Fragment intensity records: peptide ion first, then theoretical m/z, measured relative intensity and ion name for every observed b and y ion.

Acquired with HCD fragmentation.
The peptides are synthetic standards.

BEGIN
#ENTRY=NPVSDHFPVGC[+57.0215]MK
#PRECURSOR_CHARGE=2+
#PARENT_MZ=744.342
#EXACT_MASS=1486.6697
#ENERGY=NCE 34
| m/z | I | Annotation |
| ----- | ----- | ----- |
| 147.113 | 23 | y(1) |
| 212.103 | 22 | b(2) |
| 278.153 | 17 | y(2) |
| 311.171 | 24 | b(3) |
| 398.203 | 4 | b(4) |
| 399.182 | 8 | b(7)++ |
| 438.184 | 9 | y(3) |
| 488.231 | 4 | y(8)++ |
| 495.205 | 35 | y(4) |
| 525.754 | 3 | b(10)++ |
| 589.260 | 7 | y(10)++ |
| 594.274 | 6 | y(5) |
| 638.794 | 6 | y(11)++ |
| 650.289 | 11 | b(6) |
| 687.321 | 16 | y(12)++ |
| 691.327 | 100 | y(6) |
| 797.358 | 19 | b(7) |
| 838.395 | 30 | y(7) |
| 975.454 | 19 | y(8) |
| 993.479 | 3 | b(9) |
| 1050.500 | 3 | b(10) |
| 1090.481 | 9 | y(9) |
| 1177.513 | 38 | y(10) |
| 1210.531 | 5 | b(11) |
| 1276.581 | 9 | y(11) |
END

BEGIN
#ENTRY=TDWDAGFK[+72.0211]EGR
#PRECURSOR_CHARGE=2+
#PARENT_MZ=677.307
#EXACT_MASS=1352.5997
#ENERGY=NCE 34
| m/z | I | Annotation |
| ----- | ----- | ----- |
| 175.119 | 12 | y(1) |
| 217.082 | 21 | b(2) |
| 232.140 | 21 | y(2) |
| 354.687 | 1 | y(5)++ |
| 361.183 | 15 | y(3) |
| 383.198 | 1 | y(6)++ |
| 403.161 | 3 | b(3) |
| 418.717 | 1 | y(7)++ |
| 518.188 | 9 | b(4) |
| 561.299 | 26 | y(4) |
| 569.270 | 1 | y(9)++ |
| 589.225 | 2 | b(5) |
| 708.367 | 21 | y(5) |
| 765.389 | 95 | y(6) |
| 836.426 | 100 | y(7) |
| 951.453 | 94 | y(8) |
| 1137.532 | 31 | y(9) |
| 1252.559 | 4 | y(10) |
END

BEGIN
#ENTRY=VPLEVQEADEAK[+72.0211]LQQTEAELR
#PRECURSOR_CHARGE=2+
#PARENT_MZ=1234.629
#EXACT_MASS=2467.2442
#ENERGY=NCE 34
| m/z | I | Annotation |
| ----- | ----- | ----- |
| 175.119 | 33 | y(1) |
| 197.128 | 30 | b(2) |
| 288.203 | 30 | y(2) |
| 310.213 | 14 | b(3) |
| 417.246 | 9 | y(3) |
| 439.255 | 100 | b(4) |
| 488.283 | 25 | y(4) |
| 538.324 | 22 | b(5) |
| 617.325 | 9 | y(5) |
| 666.382 | 10 | b(6) |
| 718.373 | 19 | y(6) |
| 795.425 | 9 | b(7) |
| 846.432 | 25 | y(7) |
| 866.462 | 6 | b(8) |
| 974.490 | 38 | y(8) |
| 981.489 | 7 | b(9) |
| 1087.574 | 51 | y(9) |
| 1287.690 | 38 | y(10) |
| 1358.727 | 41 | y(11) |
| 1487.770 | 40 | y(12) |
| 1602.797 | 31 | y(13) |
| 1673.834 | 44 | y(14) |
| 1802.877 | 27 | y(15) |
| 1930.935 | 16 | y(16) |
END